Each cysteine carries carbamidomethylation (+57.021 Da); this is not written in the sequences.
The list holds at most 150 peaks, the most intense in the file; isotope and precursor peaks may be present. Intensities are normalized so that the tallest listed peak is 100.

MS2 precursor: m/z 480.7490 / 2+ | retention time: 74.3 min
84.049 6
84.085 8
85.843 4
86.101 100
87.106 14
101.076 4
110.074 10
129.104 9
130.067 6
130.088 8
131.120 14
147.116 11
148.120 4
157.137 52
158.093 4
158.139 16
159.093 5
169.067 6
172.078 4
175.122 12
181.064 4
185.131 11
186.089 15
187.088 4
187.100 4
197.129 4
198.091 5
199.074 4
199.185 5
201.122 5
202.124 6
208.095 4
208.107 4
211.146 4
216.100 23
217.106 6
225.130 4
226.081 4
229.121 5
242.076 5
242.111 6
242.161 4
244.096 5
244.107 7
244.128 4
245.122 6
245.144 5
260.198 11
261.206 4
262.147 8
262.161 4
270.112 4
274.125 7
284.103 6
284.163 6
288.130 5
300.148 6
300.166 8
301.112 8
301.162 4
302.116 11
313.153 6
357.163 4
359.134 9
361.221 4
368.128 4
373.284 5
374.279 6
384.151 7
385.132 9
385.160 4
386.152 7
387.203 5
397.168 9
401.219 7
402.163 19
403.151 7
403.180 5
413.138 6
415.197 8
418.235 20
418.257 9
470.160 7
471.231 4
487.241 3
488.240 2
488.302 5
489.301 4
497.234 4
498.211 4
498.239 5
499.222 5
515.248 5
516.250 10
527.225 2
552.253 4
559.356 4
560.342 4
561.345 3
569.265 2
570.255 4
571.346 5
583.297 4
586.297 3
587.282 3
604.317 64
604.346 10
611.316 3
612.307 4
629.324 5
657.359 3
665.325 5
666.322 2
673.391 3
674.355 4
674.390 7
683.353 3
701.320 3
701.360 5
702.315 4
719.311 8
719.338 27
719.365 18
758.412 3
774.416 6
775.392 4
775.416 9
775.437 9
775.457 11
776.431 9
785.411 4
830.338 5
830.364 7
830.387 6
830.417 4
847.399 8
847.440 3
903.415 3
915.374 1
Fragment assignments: 604.32 y5, 719.34 y6, 418.24 y4, 175.12 y1, 262.15 y2, 847.40 y7, 415.20 y7-H2O 2+, 401.22 y4-NH3, 245.12 y2-NH3, 830.39 y7-NH3, 159.09 W immonium, 158.09 y1-NH3, 361.22 y3, 702.32 y6-NH3, 587.28 y5-NH3, 586.30 y5-H2O, 701.32 y6-H2O
Ranking:
1. LQDWGVSR [secure]
Modifications: none | Calculated monoisotopic mass: 959.4825 Da | Matched intensity: 18% | Source protein: Leucine--tRNA ligase (leuS, P56457) | Neutral mass: 959.483 Da | Order not fixed by the main ion series: none

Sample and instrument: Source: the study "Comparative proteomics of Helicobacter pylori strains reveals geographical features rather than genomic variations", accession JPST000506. Experimental condition: organism: Helicobacter pylori. The protease here was trypsin.